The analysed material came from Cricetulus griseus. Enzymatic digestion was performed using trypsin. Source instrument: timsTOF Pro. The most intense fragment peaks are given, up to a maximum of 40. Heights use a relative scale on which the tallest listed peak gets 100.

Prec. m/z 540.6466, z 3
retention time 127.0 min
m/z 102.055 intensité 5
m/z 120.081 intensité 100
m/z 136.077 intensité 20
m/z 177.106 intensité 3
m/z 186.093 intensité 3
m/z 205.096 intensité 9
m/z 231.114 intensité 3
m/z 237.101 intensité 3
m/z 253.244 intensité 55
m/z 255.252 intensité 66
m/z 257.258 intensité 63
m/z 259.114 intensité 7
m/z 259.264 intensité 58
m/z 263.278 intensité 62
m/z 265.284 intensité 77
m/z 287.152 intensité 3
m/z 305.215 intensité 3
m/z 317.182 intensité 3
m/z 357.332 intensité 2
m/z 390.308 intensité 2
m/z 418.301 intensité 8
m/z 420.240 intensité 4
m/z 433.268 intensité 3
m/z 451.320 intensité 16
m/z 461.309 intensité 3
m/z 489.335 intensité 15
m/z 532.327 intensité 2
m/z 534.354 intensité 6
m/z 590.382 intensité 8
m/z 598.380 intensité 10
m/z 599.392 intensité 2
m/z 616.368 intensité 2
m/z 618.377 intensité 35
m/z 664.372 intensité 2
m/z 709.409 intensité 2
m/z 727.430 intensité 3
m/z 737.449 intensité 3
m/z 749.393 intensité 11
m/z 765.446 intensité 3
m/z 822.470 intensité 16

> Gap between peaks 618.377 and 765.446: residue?
They sit 147.069 apart, and that matches phenylalanine (F) (residue mass 147.068).

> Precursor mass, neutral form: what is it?
1618.918 Da, the result of (m/z minus 1.00728) times 3.

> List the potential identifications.
(+304.21)-LAEFGAEFK(+304.21)
Posterior probability: 99%

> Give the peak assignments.
y1 at 451.320 | y3 at 727.430 | b1 at 418.301 | b2 at 489.335 | b3 at 618.377 | b4 at 765.446 | b5 at 822.470 | a3 at 590.382 | a4 at 737.449 | E immonium at 102.055 | F immonium at 120.081 | intact tag at 305.215

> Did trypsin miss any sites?
Missed sites: 0.

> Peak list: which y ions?
y1 and y3.

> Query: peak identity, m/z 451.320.
The peak at m/z 451.320 belongs to y1, i.e. the last residue (K), charge 1+.

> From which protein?
Bis(monoacylglycero)phosphate synthase CLN5 (Cln5, A0A8C2L8A2), residues 227 to 235; number of other genes with the same peptide: 1.